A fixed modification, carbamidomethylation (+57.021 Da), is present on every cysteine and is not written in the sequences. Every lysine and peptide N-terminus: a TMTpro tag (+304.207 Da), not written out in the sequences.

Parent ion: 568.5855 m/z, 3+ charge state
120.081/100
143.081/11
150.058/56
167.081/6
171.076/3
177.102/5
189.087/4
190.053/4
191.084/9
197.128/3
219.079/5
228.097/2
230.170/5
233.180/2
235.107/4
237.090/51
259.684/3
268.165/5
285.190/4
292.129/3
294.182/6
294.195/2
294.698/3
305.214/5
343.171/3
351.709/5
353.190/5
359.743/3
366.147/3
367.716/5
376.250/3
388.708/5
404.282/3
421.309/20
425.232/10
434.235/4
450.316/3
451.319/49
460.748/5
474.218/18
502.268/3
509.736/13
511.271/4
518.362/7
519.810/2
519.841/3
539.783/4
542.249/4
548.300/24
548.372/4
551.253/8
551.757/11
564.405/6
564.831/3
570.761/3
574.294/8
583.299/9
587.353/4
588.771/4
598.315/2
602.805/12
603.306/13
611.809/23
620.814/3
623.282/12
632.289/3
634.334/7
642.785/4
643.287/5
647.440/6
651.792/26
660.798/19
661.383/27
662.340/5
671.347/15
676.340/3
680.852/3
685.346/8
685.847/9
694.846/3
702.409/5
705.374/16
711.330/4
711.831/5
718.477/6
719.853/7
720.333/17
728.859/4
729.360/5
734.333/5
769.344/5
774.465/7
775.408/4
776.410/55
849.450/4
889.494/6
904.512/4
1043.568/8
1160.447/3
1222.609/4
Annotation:
120.08 F immonium
150.06 y1
237.09 y2
651.79 b10-H2O^2
611.81 b10-H3PO4^2
660.80 b10^2
474.22 b5^2
509.74 b6^2
623.28 b9-H2O^2
551.76 b7-H2O^2 iso1
425.23 b5-H3PO4^2
583.30 b9-H3PO4^2
551.25 b7-H2O^2
294.18 b3-H3PO4^2
219.08 y2-H2O
460.75 b6-H3PO4^2
729.36 b12-H3PO4^2 iso1
734.33 b11^2
305.21 cleaved tag
367.72 b4-H3PO4^2
728.86 b12-H3PO4^2
235.11 int FS
539.78 b8-H3PO4^2
511.27 b7-H3PO4^2
849.45 b5-H3PO4
1222.61 b10-H3PO4
588.77 b8^2
587.35 b3-H3PO4
632.29 b9^2
366.15 y3-H2O
292.13 int SGF
343.17 b3^2
Peptide candidates:
1. RGS(+79.97)FDATGSGFSM | 0.99
Chemical formula: C63[13C]7H108N17[15N]2O26PS | Precursor mass error: -0.0 ppm | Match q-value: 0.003 | Protein: Plectin (PLEC, Q15149) | Specificity: one end was not made by the enzyme

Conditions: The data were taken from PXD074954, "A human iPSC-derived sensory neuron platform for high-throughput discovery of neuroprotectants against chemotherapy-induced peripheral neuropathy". The sample derives from Homo sapiens. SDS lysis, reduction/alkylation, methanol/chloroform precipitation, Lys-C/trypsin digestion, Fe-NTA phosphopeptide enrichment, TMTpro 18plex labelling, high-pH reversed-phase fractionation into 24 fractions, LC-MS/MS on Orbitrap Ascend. The sample: run type: fraction series; extract: Fe-NTA phosphopeptide enrichment; fraction: 4. enzyme=trypsin. The spectra come from Orbitrap Ascend, and fragmentation was by HCD.